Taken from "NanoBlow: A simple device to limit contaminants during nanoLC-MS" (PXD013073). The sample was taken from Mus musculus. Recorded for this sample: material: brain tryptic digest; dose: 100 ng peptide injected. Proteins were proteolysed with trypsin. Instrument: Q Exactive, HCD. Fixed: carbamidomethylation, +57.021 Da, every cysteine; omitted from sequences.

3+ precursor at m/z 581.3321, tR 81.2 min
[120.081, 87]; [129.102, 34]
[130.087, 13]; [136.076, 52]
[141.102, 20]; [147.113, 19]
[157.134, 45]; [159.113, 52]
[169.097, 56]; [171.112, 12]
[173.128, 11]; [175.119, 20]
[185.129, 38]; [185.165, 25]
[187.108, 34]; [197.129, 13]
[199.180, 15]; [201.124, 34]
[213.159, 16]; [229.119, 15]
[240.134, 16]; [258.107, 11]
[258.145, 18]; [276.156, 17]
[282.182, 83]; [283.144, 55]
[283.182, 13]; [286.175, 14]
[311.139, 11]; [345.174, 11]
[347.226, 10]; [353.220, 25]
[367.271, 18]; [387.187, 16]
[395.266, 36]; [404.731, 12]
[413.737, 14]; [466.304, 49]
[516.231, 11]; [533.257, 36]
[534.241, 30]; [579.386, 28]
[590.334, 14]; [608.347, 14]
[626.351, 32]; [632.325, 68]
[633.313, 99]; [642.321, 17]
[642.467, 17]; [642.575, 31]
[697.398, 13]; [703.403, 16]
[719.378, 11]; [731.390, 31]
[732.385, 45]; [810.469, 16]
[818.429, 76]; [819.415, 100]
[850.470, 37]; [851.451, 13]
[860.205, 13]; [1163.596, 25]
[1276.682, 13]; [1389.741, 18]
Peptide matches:
- IAPALISSGISVVEQEK via the M+1 peak, moderate
- IAPALISSGISVVEQ(+0.98)EK, very low
The 1 Da shift has two readings: isotope or deamidation.
Protein: Gamma-enolase (Eno2, P17183); Location: 73-89
Ion assignments (best match):
- 147.113: y1
- 276.156: y2
- 533.257: y4
- 632.325: y5
- 731.390: y6
- 818.429: y7
- 185.129: b2
- 282.182: b3
- 353.220: b4
- 466.304: b5
- 579.386: b6
- 810.469: b9
- 129.102: y1-18
- 130.087: y1-17
- 258.145: y2-18
- 387.187: y3-17
- 516.231: y4-17
- 157.134: a2
- 240.134: internal APA
- 286.175: internal SVV
- 345.174: internal ISSG
- 395.266: internal PALI